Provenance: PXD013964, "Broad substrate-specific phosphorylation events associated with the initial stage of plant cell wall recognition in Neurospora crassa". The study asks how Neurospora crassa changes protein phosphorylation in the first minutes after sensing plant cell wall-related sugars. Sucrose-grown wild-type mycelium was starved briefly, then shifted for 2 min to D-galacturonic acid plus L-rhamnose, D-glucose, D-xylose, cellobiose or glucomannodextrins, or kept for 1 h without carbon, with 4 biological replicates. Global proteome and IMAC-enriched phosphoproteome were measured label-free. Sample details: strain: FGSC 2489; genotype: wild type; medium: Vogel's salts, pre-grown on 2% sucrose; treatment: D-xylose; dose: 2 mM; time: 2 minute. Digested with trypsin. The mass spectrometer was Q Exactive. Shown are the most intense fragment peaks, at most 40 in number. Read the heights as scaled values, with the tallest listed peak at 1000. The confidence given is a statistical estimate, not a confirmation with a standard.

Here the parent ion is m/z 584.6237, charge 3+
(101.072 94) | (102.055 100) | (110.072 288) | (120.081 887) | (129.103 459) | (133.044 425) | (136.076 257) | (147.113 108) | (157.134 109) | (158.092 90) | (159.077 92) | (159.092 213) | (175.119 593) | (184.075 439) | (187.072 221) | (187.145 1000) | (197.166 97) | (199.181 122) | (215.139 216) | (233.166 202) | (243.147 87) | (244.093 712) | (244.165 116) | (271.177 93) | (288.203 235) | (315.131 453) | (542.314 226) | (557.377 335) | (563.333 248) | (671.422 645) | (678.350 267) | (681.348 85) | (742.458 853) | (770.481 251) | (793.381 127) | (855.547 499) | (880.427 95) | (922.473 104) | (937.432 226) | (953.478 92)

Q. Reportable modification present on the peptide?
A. Yes, this peptide has carbamidomethylation on C6.

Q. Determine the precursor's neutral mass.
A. It is 1750.849 Da, since (m/z − 1.00728) × 3 gives that value.

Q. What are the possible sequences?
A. {"KNWIIC[Carbamidomethyl]GSDDFQIR": "99%"}

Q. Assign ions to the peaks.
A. 101.072 (imm. Q) | 120.081 (imm. F) | 133.044 (imm. C(cam)) | 158.092 (y1-17) | 159.092 (imm. W) | 175.119 (y1) | 243.147 (b2) | 271.177 (y2-17) | 288.203 (y2) | 542.314 (b4) | 563.333 (y4) | 678.350 (y5) | 793.381 (y6) | 880.427 (y7) | 937.432 (y8)

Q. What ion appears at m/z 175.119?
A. m/z 175.119, ion y1, the last residue (R), charge 1+.

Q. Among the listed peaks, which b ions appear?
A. b2 and b4.